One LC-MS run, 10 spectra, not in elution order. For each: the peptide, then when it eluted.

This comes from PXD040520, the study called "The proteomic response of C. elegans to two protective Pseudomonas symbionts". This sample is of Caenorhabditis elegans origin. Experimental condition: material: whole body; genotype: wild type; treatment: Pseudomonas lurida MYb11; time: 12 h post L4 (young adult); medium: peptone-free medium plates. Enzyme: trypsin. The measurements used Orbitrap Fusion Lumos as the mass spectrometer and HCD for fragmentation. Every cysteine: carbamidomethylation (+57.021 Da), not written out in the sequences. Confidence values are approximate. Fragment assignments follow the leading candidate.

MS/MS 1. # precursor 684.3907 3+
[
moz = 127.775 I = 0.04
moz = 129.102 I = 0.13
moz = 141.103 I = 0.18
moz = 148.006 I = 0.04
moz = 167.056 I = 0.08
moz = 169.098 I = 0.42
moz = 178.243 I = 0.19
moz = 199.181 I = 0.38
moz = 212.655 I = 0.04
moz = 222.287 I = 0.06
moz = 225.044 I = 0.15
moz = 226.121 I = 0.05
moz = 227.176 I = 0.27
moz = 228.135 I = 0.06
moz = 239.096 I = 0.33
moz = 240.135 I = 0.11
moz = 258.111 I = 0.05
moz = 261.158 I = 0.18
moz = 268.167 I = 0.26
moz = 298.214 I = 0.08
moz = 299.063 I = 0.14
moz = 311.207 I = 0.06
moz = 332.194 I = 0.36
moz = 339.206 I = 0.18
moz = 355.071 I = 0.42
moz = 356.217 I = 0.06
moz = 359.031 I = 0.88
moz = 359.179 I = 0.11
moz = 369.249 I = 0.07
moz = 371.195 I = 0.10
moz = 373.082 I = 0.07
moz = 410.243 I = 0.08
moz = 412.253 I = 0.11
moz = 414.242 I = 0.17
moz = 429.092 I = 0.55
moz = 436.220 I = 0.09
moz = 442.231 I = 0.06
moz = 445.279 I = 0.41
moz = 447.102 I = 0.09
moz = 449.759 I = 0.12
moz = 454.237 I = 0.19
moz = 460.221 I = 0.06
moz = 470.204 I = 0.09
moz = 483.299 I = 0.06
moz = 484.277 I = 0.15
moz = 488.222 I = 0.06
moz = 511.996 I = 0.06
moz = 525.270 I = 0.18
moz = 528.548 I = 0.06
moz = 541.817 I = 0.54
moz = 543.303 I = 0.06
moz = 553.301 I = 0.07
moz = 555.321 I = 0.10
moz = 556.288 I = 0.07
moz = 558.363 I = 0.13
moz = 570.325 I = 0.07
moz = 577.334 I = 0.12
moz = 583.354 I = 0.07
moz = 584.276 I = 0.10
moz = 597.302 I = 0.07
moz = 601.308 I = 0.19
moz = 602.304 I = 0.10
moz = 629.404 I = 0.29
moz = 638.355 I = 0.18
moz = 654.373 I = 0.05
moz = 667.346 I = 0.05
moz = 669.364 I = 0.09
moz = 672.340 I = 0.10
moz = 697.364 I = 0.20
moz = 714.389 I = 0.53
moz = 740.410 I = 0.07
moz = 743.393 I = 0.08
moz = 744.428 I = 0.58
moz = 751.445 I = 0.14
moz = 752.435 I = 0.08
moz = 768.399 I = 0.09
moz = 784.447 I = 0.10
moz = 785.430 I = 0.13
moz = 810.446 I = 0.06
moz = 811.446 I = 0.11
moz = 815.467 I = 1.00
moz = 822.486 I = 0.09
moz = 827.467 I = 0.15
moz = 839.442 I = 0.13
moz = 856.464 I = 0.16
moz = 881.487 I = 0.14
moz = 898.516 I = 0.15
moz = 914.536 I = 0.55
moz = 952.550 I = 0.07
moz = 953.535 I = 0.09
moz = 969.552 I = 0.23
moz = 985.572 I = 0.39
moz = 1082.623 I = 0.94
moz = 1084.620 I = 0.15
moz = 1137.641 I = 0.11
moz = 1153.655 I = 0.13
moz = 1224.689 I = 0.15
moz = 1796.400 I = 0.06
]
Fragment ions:
* 261.158 = y2 +NK
* 332.194 = y3 +A
* 445.279 = y4 +L
* 558.363 = y5 +I
* 629.404 = y6 +A
* 744.428 = y7 +D
* 815.467 = y8 +A
* 914.536 = y9 +V
* 985.572 = y10 +A
* 1082.623 = y11 +P
* 541.817 = y11(2+)
* 1153.655 = y12 +A
* 577.334 = y12(2+)
* 1224.689 = y13 +A
* 227.176 = b2 +LL
* 356.217 = b3 +E
* 601.308 = b5 +MN
* 714.389 = b6 +L
* 827.467 = b7 +L
* 898.516 = b8 +A
* 969.552 = b9 +A
* 1137.641 = b11 +PA
* 129.102 = y1-H2O
* 584.276 = b5-NH3
* 697.364 = b6-NH3
* 810.446 = b7-NH3
* 881.487 = b8-NH3
* 199.181 = a2
* 141.103 = int(AP-CO)
* 169.098 = int(AP)
* 228.135 = int(NL)
* 240.135 = int(AAP)
* 258.111 = int(ADA)
* 268.167 = int(PAV)
* 298.214 = int(LLA)
* 339.206 = int(APAV)
* 359.179 = int(MNL)
* 369.249 = int(LLAA)
* 371.195 = int(ADAI)
* 488.222 = int(LEMN)
* 525.270 = int(PAVADA)
Top candidate: LLEMNLLAAPAVADAILANK 0.99
RT (min): 167.2

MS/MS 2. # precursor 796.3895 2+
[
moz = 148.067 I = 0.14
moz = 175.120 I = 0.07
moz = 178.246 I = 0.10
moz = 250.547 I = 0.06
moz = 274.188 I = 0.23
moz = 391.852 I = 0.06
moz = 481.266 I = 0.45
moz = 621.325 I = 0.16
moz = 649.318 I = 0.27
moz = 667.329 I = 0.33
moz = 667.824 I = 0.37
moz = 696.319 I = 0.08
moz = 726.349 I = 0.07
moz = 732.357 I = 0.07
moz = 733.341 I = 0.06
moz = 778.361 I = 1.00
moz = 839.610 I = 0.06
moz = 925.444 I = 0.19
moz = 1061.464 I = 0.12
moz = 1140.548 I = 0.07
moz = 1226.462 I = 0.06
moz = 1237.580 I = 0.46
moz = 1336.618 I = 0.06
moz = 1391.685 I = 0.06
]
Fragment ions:
* 175.120 = y1 +R
* 274.188 = y2 +V
* 726.349 = y6
* 925.444 = y8 +AQ
* 1140.548 = y10 +SQ
* 1237.580 = y11 +P
* 667.824 = y12(2+) +P
* 1391.685 = y13 +G
* 696.319 = y13(2+)
* 667.329 = b7
* 649.318 = b7-H2O
Top candidate: SLGPPSQAQSYSDVR 0.99
RT (min): 75.2

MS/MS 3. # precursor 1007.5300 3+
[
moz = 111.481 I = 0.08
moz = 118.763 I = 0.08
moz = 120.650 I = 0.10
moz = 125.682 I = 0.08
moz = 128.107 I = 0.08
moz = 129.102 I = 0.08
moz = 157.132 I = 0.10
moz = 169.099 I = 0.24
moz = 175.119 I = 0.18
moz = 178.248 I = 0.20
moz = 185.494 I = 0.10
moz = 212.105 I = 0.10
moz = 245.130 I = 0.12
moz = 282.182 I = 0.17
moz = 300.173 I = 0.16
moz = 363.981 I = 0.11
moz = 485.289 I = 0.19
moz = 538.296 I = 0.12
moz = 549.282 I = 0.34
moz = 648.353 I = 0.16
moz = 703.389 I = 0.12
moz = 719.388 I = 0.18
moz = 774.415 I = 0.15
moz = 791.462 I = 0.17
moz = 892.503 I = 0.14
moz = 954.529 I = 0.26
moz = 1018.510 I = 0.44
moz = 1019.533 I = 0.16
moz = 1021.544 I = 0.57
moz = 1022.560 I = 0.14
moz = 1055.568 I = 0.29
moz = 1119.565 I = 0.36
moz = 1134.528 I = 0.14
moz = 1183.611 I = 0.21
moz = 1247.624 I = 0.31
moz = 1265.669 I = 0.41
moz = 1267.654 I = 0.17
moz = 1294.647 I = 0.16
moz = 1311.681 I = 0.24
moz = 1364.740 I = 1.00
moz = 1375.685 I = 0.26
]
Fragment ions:
* 175.119 = y1 +R
* 549.282 = y4 +QM(+15.99)V
* 648.353 = y5 +V
* 719.388 = y6 +A
* 1018.510 = y9 +GNQ
* 1119.565 = y10 +T
* 1247.624 = y11 +Q
* 1375.685 = y13 +GA
* 300.173 = b2 +LW
* 791.462 = b6
* 892.503 = b7 +T
* 1021.544 = b8 +E
* 1265.669 = b10 +PF
* 1364.740 = b11 +V
* 1055.568 = y10-CH4SO
* 1311.681 = y13-CH4SO
* 169.099 = int(PA)
* 245.130 = int(PF)
* 282.182 = int(PAL)
* 538.296 = int(PALGAQ)
Top candidate: LWQLLHTEPFVPALGAQTGNQAVQM(+15.99)VR 0.99
RT (min): 143.9

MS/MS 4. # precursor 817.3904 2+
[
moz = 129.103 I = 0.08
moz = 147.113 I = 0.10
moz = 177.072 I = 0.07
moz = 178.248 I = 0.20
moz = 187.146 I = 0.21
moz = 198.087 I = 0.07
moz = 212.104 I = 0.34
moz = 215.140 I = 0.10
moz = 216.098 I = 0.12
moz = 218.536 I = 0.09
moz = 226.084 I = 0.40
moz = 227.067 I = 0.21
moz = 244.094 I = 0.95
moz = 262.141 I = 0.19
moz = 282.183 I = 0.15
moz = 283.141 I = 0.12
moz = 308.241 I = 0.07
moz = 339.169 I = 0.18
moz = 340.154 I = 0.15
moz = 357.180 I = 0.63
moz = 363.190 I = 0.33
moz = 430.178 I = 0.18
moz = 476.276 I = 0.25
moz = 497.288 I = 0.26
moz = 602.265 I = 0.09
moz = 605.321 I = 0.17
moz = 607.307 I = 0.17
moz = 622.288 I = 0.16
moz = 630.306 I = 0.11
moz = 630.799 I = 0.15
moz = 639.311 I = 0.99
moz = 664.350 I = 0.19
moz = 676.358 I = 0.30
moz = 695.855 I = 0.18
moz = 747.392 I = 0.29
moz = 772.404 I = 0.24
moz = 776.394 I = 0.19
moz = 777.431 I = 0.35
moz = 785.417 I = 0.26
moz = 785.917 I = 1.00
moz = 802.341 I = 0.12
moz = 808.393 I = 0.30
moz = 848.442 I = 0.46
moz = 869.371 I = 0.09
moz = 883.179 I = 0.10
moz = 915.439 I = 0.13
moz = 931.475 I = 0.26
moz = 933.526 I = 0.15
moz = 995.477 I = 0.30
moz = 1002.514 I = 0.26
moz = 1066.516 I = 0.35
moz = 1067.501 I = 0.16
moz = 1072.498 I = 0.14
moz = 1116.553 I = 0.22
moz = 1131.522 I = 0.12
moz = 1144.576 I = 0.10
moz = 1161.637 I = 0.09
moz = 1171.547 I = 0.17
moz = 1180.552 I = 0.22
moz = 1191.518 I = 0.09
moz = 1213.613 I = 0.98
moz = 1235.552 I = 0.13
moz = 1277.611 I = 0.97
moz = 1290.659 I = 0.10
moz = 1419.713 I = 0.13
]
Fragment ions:
* 147.113 = y1 +K
* 262.141 = y2 +D
* 363.190 = y3 +T
* 476.276 = y4 +L
* 605.321 = y5 +E
* 676.358 = y6 +A
* 747.392 = y7 +A
* 848.442 = y8 +T
* 995.477 = y9 +M(+15.99)
* 1066.516 = y10 +A
* 1180.552 = y11 +N
* 1277.611 = y12 +P
* 695.855 = y13(2+) +L
* 244.094 = b2 +QD
* 357.180 = b3 +L
* 639.311 = b6 +PNA
* 129.103 = y1-H2O
* 931.475 = y9-CH4SO
* 1002.514 = y10-CH4SO
* 1213.613 = y12-CH4SO
* 630.306 = y12-H2O(2+)
* 630.799 = y12-NH3(2+)
* 226.084 = b2-H2O
* 227.067 = b2-NH3
* 339.169 = b3-H2O
* 340.154 = b3-NH3
* 622.288 = b6-NH3
* 216.098 = a2
* 808.393 = precursor-H2O(2+)
* 187.146 = int(LT-CO)
* 212.104 = int(PN)
* 215.140 = int(LT)
* 283.141 = int(PNA)
* 430.178 = int(PNAM(+15.99))
* 602.265 = int(PNAM(+15.99)TA)
Top candidate: QDLPNAM(+15.99)TAAELTDK 0.99
RT (min): 91.9

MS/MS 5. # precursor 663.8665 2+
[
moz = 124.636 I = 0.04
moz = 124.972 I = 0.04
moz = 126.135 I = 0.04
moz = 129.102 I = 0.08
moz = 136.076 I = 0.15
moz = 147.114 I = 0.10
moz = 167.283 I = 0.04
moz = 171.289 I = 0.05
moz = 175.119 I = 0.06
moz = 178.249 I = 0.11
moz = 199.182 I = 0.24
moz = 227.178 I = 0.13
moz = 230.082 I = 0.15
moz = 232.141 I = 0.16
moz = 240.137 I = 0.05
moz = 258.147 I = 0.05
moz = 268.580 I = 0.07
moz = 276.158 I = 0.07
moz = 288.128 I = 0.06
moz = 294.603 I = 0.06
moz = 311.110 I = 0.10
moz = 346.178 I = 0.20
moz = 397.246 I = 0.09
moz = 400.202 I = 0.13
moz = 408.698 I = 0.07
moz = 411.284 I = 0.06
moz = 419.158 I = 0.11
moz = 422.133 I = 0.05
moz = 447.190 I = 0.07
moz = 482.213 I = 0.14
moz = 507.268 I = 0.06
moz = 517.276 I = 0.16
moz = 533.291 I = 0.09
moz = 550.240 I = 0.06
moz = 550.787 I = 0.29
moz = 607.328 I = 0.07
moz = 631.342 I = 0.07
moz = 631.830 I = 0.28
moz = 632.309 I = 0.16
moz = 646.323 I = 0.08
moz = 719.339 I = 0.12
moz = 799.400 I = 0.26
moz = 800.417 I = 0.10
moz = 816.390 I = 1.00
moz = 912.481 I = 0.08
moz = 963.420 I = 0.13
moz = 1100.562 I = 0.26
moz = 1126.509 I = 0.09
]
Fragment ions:
* 147.114 = y1 +K
* 276.158 = y2 +E
* 533.291 = y5 +TGV
* 799.400 = y7 +HE
* 400.202 = y7(2+)
* 912.481 = y8 +L
* 507.268 = y9(2+) +T
* 1100.562 = y10 +S
* 550.787 = y10(2+)
* 607.328 = y11(2+) +L
* 227.178 = b2 +LL
* 129.102 = y1-H2O
* 258.147 = y2-H2O
* 397.246 = b4-H2O
* 199.182 = a2
Top candidate: LLSTLHETGVEK 0.99
RT (min): 66.5

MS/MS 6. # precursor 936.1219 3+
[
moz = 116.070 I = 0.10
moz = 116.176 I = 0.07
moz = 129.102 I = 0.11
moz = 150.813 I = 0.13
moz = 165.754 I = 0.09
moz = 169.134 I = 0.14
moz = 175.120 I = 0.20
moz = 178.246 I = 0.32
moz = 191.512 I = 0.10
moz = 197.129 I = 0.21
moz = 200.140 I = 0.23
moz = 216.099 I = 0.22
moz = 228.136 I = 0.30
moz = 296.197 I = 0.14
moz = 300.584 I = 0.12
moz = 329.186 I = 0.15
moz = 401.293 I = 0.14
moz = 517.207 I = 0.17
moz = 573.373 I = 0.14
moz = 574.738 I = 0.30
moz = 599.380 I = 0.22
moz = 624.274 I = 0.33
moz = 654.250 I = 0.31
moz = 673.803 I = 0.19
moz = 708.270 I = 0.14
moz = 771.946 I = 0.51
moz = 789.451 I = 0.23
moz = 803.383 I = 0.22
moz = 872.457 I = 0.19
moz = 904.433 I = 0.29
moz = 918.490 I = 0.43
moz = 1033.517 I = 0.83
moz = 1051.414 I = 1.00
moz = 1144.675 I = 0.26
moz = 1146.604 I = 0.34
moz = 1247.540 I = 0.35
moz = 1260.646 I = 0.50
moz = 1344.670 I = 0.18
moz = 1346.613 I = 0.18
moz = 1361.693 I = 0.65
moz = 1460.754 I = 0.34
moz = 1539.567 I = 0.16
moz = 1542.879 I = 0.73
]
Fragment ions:
* 175.120 = y1 +R
* 401.293 = y3 +LL
* 573.373 = y5 +TA
* 789.451 = y7 +SE
* 918.490 = y8 +E
* 1033.517 = y9 +D
* 1146.604 = y10 +I
* 1260.646 = y11 +N
* 1361.693 = y12 +T
* 1460.754 = y13 +V
* 216.099 = b2 +SQ
* 654.250 = b6
* 1051.414 = b10
* 574.738 = b11(2+) +P
* 1247.540 = b12 +V
* 624.274 = b12(2+)
* 1346.613 = b13 +V
* 673.803 = b13(2+)
* 1344.670 = y12-NH3
* 517.207 = b10-H2O(2+)
* 169.134 = int(PV-CO)
* 197.129 = int(PV)
* 200.140 = int(NI-CO)
* 228.136 = int(NI)
* 296.197 = int(PVV)
* 329.186 = int(TNI)
Top candidate: SQEGHDPNADPVVVTNIDESETALLR 0.99
RT (min): 119.9

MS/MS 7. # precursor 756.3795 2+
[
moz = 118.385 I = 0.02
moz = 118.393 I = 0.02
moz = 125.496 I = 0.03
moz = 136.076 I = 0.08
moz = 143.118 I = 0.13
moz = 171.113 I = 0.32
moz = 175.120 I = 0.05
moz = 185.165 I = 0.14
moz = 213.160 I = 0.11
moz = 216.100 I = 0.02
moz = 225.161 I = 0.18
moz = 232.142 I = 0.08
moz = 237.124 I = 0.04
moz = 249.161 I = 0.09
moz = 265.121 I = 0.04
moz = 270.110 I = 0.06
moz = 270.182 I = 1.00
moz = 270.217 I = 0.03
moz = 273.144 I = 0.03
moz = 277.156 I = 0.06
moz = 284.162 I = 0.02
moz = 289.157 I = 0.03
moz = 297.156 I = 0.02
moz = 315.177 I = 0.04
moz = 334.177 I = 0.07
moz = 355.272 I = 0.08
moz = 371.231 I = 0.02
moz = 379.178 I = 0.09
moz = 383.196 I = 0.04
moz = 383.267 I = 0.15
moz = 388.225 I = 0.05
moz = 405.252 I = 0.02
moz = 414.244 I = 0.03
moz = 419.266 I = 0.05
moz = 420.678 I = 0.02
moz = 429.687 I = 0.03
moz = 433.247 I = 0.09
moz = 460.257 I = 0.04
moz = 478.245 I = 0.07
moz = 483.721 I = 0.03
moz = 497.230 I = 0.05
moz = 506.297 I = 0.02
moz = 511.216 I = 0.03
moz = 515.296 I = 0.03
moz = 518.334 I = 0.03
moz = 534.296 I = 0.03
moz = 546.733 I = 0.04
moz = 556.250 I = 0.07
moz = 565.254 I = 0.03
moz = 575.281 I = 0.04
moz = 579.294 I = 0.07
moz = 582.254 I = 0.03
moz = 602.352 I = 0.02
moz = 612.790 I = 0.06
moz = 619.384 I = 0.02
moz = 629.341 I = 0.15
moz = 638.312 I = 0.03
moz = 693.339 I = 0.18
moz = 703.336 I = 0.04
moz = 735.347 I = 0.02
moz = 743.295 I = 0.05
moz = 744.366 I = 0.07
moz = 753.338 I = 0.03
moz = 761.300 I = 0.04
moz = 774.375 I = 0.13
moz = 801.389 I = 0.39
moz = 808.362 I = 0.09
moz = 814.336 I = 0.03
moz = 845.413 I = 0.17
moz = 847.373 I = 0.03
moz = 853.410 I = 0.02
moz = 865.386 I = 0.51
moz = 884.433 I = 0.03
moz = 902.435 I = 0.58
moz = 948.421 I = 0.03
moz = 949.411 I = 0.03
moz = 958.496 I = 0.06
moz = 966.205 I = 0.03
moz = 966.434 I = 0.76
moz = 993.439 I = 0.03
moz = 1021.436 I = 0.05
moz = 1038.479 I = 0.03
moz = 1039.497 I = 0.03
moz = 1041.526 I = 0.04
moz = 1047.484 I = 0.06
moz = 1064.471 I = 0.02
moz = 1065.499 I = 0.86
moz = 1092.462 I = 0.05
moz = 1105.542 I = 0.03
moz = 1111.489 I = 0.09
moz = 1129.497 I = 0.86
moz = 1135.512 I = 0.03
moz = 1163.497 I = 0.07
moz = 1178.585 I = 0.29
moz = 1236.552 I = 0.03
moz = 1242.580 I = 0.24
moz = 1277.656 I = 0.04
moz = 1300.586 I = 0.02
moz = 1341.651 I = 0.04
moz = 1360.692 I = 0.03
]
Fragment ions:
* 175.120 = y1 +R
* 232.142 = y2 +G
* 379.178 = y3 +M(+15.99)
* 478.245 = y4 +V
* 579.294 = y5 +T
* 693.339 = y6 +N
* 808.362 = y7 +D
* 865.386 = y8 +G
* 966.434 = y9 +T
* 483.721 = y9(2+)
* 1129.497 = y10 +Y
* 565.254 = y10(2+)
* 1242.580 = y11 +I
* 1341.651 = y12 +V
* 171.113 = b2 +GI
* 270.182 = b3 +V
* 383.267 = b4 +I
* 315.177 = y3-CH4SO
* 414.244 = y4-CH4SO
* 515.296 = y5-CH4SO
* 629.341 = y6-CH4SO
* 744.366 = y7-CH4SO
* 801.389 = y8-CH4SO
* 847.373 = y8-H2O
* 902.435 = y9-CH4SO
* 948.421 = y9-H2O
* 949.411 = y9-NH3
* 1065.499 = y10-CH4SO
* 1111.489 = y10-H2O
* 556.250 = y10-H2O(2+)
* 1178.585 = y11-CH4SO
* 612.790 = y11-H2O(2+)
* 1277.656 = y12-CH4SO
* 143.118 = a2
* 355.272 = a4
* 185.165 = int(IV-CO)
* 213.160 = int(IV)
* 216.100 = int(NT)
* 237.124 = int(YT-CO)
* 249.161 = int(IY-CO)
* 265.121 = int(YT)
* 277.156 = int(IY)
* 136.076 = immonium Y
Top candidate: GIVIYTGDNTVM(+15.99)GR 0.99
RT (min): 92.7

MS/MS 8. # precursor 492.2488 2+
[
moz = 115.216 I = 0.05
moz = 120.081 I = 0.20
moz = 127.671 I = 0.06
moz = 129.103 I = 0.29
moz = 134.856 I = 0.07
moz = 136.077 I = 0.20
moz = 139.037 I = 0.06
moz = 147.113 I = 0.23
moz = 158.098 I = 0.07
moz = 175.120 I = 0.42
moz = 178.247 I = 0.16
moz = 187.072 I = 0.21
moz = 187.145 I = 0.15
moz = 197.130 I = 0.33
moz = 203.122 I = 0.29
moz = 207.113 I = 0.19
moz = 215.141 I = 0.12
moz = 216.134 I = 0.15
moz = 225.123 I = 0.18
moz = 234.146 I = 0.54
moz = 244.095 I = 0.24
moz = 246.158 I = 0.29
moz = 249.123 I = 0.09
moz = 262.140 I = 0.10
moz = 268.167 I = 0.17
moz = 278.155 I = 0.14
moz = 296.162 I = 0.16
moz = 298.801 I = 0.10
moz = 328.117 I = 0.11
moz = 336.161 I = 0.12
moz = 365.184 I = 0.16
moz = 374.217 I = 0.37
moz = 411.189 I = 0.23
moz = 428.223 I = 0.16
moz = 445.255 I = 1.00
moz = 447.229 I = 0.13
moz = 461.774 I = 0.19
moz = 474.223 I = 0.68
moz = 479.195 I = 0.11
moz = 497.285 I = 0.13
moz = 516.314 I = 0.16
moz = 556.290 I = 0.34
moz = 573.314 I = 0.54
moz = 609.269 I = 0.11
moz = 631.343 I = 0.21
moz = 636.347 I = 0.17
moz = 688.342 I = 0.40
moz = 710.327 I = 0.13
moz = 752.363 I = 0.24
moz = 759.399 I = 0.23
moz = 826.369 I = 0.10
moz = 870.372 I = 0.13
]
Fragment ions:
* 175.120 = y1 +R
* 246.158 = y2 +A
* 374.217 = y3 +Q
* 445.255 = y4 +A
* 573.314 = y5 +Q
* 688.342 = y6 +D
* 225.123 = b2 +(-17.03)-QL
* 296.162 = b3 +A
* 411.189 = b4 +D
* 556.290 = y5-NH3
* 336.161 = y6-NH3(2+)
* 207.113 = b2-H2O
* 278.155 = b3-H2O
* 197.130 = a2
* 268.167 = a3
* 187.072 = int(AD)
* 244.095 = int(DQ)
Top candidate: (-17.03)-QLADQAQAR 0.99
RT (min): 55.2

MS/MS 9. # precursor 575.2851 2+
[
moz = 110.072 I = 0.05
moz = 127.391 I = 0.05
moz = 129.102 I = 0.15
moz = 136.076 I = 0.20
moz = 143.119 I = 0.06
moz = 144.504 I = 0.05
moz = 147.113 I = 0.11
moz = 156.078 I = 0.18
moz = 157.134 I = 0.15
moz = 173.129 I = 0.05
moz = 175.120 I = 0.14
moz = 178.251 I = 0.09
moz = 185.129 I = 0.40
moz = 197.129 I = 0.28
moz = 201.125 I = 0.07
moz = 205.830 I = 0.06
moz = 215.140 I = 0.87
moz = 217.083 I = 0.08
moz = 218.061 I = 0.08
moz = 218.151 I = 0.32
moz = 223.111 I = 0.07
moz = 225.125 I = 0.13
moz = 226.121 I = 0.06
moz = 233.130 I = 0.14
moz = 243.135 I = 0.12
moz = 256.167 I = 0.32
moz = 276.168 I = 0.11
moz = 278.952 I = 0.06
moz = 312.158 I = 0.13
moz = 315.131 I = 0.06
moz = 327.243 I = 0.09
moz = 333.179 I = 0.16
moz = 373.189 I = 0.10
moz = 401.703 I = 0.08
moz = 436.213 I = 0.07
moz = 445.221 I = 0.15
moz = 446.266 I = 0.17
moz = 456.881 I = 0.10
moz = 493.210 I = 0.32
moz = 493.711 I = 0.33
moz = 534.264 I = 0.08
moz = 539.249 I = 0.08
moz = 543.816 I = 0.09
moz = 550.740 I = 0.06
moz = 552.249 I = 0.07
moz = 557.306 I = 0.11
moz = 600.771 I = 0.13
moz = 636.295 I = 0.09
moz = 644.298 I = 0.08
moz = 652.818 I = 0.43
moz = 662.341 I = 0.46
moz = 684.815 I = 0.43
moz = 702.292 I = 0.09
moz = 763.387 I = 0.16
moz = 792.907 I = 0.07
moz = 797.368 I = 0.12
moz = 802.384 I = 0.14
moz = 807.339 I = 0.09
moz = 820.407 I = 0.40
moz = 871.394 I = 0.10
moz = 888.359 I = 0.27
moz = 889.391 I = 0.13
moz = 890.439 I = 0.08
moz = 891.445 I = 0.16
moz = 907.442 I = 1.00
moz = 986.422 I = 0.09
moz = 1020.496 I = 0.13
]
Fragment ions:
* 147.113 = y1 +K
* 218.151 = y2 +A
* 333.179 = y3 +D
* 446.266 = y4 +L
* 662.341 = y6 +SE
* 763.387 = y7 +T
* 820.407 = y8 +G
* 907.442 = y9 +S
* 243.135 = b2 +EL
* 129.102 = y1-H2O
* 201.125 = y2-NH3
* 373.189 = y7-H2O(2+)
* 401.703 = y8-H2O(2+)
* 445.221 = y9-H2O(2+)
* 225.125 = b2-H2O
* 312.158 = b3-H2O
* 215.140 = a2
* 217.083 = int(SE)
Top candidate: ELSGTSELDAK 0.99
RT (min): 56.3

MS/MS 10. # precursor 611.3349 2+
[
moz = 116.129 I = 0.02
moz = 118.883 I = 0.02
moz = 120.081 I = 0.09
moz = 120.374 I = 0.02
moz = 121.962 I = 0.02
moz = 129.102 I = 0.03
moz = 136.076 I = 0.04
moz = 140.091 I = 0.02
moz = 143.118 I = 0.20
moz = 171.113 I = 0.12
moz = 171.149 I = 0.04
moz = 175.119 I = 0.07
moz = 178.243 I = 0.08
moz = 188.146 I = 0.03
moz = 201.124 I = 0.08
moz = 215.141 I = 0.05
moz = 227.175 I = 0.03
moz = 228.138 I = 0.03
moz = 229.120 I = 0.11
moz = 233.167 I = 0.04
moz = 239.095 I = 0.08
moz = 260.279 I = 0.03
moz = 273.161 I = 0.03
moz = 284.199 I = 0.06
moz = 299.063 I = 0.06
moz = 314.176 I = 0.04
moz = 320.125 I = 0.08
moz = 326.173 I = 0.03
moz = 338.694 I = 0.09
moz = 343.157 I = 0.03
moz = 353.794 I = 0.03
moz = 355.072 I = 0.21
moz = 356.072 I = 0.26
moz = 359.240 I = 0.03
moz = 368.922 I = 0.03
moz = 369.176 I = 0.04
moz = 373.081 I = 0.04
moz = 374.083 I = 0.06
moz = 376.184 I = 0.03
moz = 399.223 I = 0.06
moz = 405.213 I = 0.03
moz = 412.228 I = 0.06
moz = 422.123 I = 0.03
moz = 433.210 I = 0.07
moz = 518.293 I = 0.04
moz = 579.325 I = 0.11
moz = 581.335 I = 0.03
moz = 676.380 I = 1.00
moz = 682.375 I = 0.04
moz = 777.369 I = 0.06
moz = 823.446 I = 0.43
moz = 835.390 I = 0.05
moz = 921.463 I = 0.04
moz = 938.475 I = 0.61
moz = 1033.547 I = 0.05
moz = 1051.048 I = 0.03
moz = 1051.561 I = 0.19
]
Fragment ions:
* 175.119 = y1 +R
* 579.325 = y5
* 676.380 = y6 +P
* 338.694 = y6(2+)
* 823.446 = y7 +F
* 412.228 = y7(2+)
* 938.475 = y8 +D
* 1051.561 = y9 +I
* 171.113 = b2 +GI
* 284.199 = b3 +I
* 399.223 = b4 +D
* 1033.547 = y9-H2O
* 143.118 = a2
* 201.124 = int(ID-CO)
* 227.175 = int(II)
* 229.120 = int(ID)
* 405.213 = int(SAVF)
* 120.081 = immonium F
Top candidate: GIIDFPSAVFR 0.99
RT (min): 143.7